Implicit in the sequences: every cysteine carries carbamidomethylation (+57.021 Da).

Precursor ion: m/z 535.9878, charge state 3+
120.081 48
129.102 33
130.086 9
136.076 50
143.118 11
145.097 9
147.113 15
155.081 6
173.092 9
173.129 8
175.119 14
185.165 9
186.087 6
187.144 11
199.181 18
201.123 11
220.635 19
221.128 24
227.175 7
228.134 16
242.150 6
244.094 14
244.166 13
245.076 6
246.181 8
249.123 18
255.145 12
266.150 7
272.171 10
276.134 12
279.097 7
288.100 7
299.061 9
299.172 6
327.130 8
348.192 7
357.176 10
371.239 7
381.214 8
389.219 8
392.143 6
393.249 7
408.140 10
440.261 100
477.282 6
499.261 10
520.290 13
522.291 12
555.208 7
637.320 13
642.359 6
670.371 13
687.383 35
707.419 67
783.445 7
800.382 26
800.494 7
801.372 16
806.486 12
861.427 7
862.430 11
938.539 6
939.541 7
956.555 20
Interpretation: LLGQFQLVGIPPAPR, 99%
Mods: none
Formula: C76H124N20O18
Monoisotopic mass: 1604.9402 Da
Matched intensity: 47%
Cleavages seen: 8 of 14
Source protein: Stress-70 protein, mitochondrial (NEMVEDRAFT_v1g86017, A7RLN7)
Residues: 458-472
Assigned peaks: 175.119 = y1+, 272.171 = y2+, 440.261 = y4+, 220.635 = y4++, 707.419 = y7+, 806.486 = y8+, 227.175 = b2+, 687.383 = b6+, 956.555 = b9+, 255.145 = y2-NH3+, 520.290 = y5-NH3+, 783.445 = b7-NH3+, 938.539 = b9-H2O+, 199.181 = a2+, 186.087 = GQ internal, 242.150 = QL internal, 266.150 = PPA internal, 276.134 = QF internal, 299.172 = LGQ internal, 389.219 = FQL internal, 120.081 = imm. F, 939.541 = b9-H2O+ 13C

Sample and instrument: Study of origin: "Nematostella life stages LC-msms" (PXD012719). Source species: Nematostella vectensis. The proteins had been digested by trypsin. MS/MS acquired on Q Exactive. Fragment peaks have been charge-reduced to 1+ wherever their charge could be determined.